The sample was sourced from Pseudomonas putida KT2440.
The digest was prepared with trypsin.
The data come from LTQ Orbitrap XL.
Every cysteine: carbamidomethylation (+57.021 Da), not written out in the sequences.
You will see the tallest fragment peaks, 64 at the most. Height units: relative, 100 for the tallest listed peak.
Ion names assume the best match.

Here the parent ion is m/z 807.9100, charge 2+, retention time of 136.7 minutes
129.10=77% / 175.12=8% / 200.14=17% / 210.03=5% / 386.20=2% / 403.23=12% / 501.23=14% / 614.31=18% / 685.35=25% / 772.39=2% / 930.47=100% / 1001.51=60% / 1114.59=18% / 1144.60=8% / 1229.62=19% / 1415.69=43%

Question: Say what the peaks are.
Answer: 175.12 = y1 +R | 403.23 = y3 +VE | 930.47 = y8 | 1001.51 = y9 +A | 1114.59 = y10 +I | 1229.62 = y11 +D | 1415.69 = y13 +GE | 772.39 = y14++ +K | 200.14 = b2 +AK | 386.20 = b4 +GE | 501.23 = b5 +D | 614.31 = b6 +I | 685.35 = b7 +A

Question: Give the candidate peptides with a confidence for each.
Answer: {"AKGEDIAPLMADVER": 0.99}

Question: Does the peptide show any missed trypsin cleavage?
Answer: Uncut after K2; total 1.

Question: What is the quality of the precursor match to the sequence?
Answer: The calculated m/z comes out at 807.9114, for an error of -1.8 ppm.